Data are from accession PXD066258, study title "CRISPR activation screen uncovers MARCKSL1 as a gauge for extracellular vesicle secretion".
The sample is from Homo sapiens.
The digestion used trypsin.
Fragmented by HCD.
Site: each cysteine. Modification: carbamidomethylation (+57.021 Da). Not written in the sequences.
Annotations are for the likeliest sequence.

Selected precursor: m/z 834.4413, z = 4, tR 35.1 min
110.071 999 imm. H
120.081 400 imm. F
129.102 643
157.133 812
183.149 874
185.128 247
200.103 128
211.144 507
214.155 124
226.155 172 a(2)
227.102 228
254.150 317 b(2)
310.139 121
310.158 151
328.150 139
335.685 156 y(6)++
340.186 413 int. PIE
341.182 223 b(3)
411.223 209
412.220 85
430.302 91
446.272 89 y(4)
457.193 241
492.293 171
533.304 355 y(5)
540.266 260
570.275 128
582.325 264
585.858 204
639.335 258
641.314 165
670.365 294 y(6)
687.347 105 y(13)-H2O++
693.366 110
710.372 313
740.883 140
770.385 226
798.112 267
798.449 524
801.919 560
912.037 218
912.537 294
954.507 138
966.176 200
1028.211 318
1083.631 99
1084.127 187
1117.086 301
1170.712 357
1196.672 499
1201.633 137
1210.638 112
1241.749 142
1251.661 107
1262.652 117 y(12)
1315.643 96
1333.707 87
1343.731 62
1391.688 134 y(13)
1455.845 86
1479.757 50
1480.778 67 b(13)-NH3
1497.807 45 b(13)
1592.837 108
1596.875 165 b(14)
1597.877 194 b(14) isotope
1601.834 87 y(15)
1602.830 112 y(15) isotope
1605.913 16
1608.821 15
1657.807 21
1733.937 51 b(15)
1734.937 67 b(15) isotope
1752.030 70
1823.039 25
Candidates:
1. [+26.0157]-LNSVQSSERPLFLVHPIEGSTTVFHSLASR (30%)
2. another sequence or form (70%)
Measured neutral mass: 3333.736 Da